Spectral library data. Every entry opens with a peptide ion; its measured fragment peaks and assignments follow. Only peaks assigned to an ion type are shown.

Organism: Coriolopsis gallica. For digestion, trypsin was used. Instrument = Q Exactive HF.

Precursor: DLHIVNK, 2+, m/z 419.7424
110.072=100 = immonium H
129.102=84 = y1-H2O
366.177=67 = b3
201.123=66 = a2
305.687=61 = y5++
84.081=55 = immonium K-NH3
251.150=32 = int LH
86.097=31 = immonium L/I
147.112=31 = y1
130.086=30 = y1-NH3
223.154=27 = int LH-CO
72.081=26 = immonium V
261.157=24 = y2
479.262=19 = b4
360.224=19 = y3
473.306=17 = y4
610.364=12 = y5
348.168=12 = b3-H2O
244.129=11 = y2-NH3
362.226=10 = y6++
87.056=9 = immonium N
350.220=8 = int HIV
88.040=7 = a1
243.144=5 = y2-H2O
451.262=4 = a4
Confidence in the match: firm, 99%

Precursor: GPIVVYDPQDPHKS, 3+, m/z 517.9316
155.081=100 = b2
127.087=79 = a2
808.394=57 = y7
468.256=57 = y4
136.076=44 = immonium Y
171.149=40 = int VV-CO
404.701=35 = y7++
268.165=35 = b3
341.145=27 = int DPQ
235.118=26 = int PH
363.214=24 = int PHK
199.144=23 = int VV
235.143=22 = int VY-CO
240.171=20 = a3
703.356=20 = int PQDPHK
213.159=19 = int IV
185.165=19 = int IV-CO
234.145=18 = y2
110.071=17 = immonium H
923.423=15 = y8
1086.487=14 = y9
339.239=13 = a4
367.233=10 = b4
183.149=10 = int PI-CO
378.165=9 = int VYD
575.255=9 = int PQDPH
279.095=9 = int YD
226.118=8 = y4-NH3++
371.202=8 = y3
266.160=8 = int HK
263.138=7 = int VY
477.238=7 = int VVYD
583.281=6 = y5
211.143=6 = int PI
450.246=6 = y4-H2O
251.102=5 = int YD-CO
310.210=5 = int PIV
Confidence in the match: firm, 99%

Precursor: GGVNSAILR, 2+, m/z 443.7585
72.081=100 = immonium V
86.097=42 = immonium L/I
673.399=36 = y6
559.356=29 = y5
175.119=22 = y1
472.324=18 = y4
401.287=16 = y3
214.118=14 = b3
656.375=13 = y6-NH3
129.102=12 = int GV-CO
288.202=10 = y2
87.056=8 = a2
271.175=6 = y2-NH3
655.390=5 = y6-H2O
273.118=5 = int NSA
186.124=5 = a3
202.082=5 = int NS
115.051=4 = b2
157.097=4 = int GV
415.193=3 = b5
158.092=3 = y1-NH3
386.201=2 = int NSAI
328.692=2 = y6-NH3++
328.200=2 = y6-H2O++
196.108=2 = b3-H2O
184.072=2 = int NS-H2O
328.160=2 = b4
Confidence in the match: firm, 99%

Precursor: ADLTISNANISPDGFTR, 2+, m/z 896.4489
1278.609=100 = y12
779.367=91 = y7
480.256=82 = y4
383.192=71 = b4-H2O
692.336=54 = y6
1006.499=44 = y9
401.202=36 = b4
1077.532=31 = y10
1191.578=30 = y11
892.452=28 = y8
1391.692=25 = y13
300.156=18 = b3
215.138=18 = int LT
197.129=15 = int LT-H2O
496.277=14 = b5-H2O
175.119=14 = y1
1261.593=13 = y12-NH3
312.154=12 = int DLT-H2O
187.144=11 = int LT-CO
786.398=7 = b8
1174.549=7 = y11-NH3
330.165=7 = int DLT
675.310=7 = y6-NH3
276.167=7 = y2
1492.734=7 = y14
514.289=6 = b5
486.288=6 = a5
201.122=5 = int IS
187.071=4 = b2
284.159=4 = int TIS-H2O
302.168=4 = int TIS
762.337=4 = y7-NH3
202.081=4 = int SN
583.303=4 = b6-H2O
989.466=4 = y9-NH3
373.209=4 = a4
875.430=4 = y8-NH3
Confidence in the match: firm, 99%

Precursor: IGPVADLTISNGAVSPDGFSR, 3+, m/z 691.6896
765.352=100 = y7
678.320=80 = y6
466.241=69 = y4
864.419=53 = y8
339.664=30 = y6++
581.269=24 = y5
383.189=22 = int PVAD
749.422=19 = b8-H2O
175.119=16 = y1
169.134=14 = int PV-CO
992.483=11 = y10
259.103=11 = int SNG
553.298=9 = b6
1138.613=7 = b12
339.239=7 = a4
157.097=6 = int SP-CO
935.456=6 = y9
187.108=6 = int VS
197.129=6 = int PV
666.386=6 = b7
748.324=6 = y7-NH3
949.530=6 = b10-H2O
496.274=6 = int PVADL
767.427=6 = b8
325.187=6 = int GPVA
171.113=5 = b2
880.518=5 = b9
185.092=5 = int SP
213.087=5 = int PD
1106.520=5 = y11
268.165=5 = b3
254.149=5 = int GPV
661.295=5 = y6-NH3
367.232=4 = b4
535.287=4 = b6-H2O
202.082=4 = int SN
262.150=4 = y2
Confidence in the match: firm, 99%